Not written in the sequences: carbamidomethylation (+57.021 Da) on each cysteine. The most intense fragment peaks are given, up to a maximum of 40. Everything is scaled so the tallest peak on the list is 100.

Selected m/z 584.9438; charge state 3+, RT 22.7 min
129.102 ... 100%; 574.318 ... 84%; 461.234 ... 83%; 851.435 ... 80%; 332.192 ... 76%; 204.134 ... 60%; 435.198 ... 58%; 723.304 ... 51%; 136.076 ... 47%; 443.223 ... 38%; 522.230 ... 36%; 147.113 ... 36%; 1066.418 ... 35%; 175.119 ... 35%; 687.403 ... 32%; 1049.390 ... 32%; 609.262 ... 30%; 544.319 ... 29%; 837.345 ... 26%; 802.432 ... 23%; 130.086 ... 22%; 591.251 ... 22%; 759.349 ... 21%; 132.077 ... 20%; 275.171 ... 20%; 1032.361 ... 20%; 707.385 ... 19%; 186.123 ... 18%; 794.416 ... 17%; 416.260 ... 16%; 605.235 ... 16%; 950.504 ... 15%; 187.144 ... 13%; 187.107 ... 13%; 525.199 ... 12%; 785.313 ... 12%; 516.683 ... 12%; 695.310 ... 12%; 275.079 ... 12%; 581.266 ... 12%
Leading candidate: RYDSSNNNDLIEGAGK
Chance of being right: 99%
Mods: none
Error: +1.2 ppm
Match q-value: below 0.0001
Precursor neutral mass: 1751.810 Da
Annotation:
147.113: y1 +K
204.134: y2 +G
275.171: y3 +A
332.192: y4 +G
461.234: y5 +E
574.318: y6 +I
687.403: y7 +L
802.432: y8 +D
435.198: b3 +RYD
522.230: b4 +S
609.262: b5 +S
723.304: b6 +N
837.345: b7 +N
1066.418: b9 +ND
129.102: y1-H2O
130.086: y1-NH3
186.123: y2-H2O
187.107: y2-NH3
443.223: y5-H2O
591.251: b5-H2O
1049.390: b9-NH3
525.199: b9-NH3++
581.266: a5
695.310: a6
136.076: Imm-Y

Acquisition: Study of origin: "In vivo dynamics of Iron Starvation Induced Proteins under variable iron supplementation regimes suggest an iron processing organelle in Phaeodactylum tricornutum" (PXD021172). The sample derives from Phaeodactylum tricornutum. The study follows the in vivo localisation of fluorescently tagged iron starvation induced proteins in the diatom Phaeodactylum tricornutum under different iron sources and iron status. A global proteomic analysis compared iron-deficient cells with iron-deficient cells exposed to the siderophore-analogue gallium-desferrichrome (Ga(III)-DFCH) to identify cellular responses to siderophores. Conditions of this sample: material: cells. Proteins were proteolysed with trypsin. Source instrument: Q Exactive Plus.